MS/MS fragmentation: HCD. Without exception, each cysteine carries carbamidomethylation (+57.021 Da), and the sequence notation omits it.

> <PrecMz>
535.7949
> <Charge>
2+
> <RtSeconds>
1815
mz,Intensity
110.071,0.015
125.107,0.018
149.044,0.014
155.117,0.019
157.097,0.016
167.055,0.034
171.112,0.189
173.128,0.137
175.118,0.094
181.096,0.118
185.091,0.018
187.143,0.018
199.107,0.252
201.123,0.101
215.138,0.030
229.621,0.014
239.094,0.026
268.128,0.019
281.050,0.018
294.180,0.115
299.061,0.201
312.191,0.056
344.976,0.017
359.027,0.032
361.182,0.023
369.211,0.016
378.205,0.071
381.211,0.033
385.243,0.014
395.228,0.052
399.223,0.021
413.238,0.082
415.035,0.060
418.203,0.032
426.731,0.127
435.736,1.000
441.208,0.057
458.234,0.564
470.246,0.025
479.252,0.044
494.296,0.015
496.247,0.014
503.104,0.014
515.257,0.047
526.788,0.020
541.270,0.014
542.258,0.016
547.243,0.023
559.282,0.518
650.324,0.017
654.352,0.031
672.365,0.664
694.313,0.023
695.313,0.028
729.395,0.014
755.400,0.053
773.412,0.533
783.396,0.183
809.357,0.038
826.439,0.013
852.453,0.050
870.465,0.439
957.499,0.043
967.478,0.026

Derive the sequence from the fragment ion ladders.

Since the precursor at m/z 535.7949 has charge 2+, its neutral mass is 1069.575 Da.

y-ion ladder, read starting at the C-terminus, from H2O plus a proton (19.018):
y1 175.118: +156.100 = R
y? 361.182: +186.064 = tentatively W, or A + D, or E + G, order unknown
y? 458.234: +97.052 = P
y? 559.282: +101.048 = T
y? 672.365: +113.083 = L/I
y? 773.412: +101.047 = T
y? 870.465: +97.053 = P
y? 957.499: +87.034 = S
MH+ - last y ion: 113.08 = L/I

b ions: N-terminus first, starting mass one proton (1.007):
b2 201.123: +200.116 = tentatively L/I + S, or T + V, order unknown
b4 399.223: +198.100 = tentatively P + T, order unknown

Result: LSPTLTP[186.064 Da]R, incomplete where a mass is shown. Each L may be isoleucine.

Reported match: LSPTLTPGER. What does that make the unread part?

GE accounts for the 186.064 gap (calc. 186.064).
Total: 1069.577 Da calculated, 1069.575 Da from the precursor.

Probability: 99%
Explained peaks: 435.736 = y8(2+) | 672.365 = y6 | 458.234 = y4 | 773.412 = y7 | 559.282 = y5 | 870.465 = y8 | 199.107 = internal-PT | 171.112 = internal-PT-28 | 173.128 = a2 | 426.731 = y8-18(2+) | 181.096 = internal-PT-18 | 294.180 = internal-PTL-18 | 201.123 = b2 | 175.118 = y1 | 413.238 = internal-PTLT | 378.205 = y7-18(2+) | 441.208 = y4-17 | 312.191 = internal-PTL | 755.400 = y7-18 | 852.453 = y8-18 | 479.252 = y9(2+) | 957.499 = y9 | 381.211 = b4-18 | 654.352 = y6-18 | 215.138 = internal-TL | 470.246 = y9-18(2+) | 361.182 = y3 | 399.223 = b4 | 526.788 = precursor-18(2+) | 185.091 = internal-SP | 187.143 = internal-TL-28 | 369.211 = internal-LTPG | 542.258 = y5-17 | 157.097 = internal-SP-28 | 494.296 = b5-18 | 541.270 = y5-18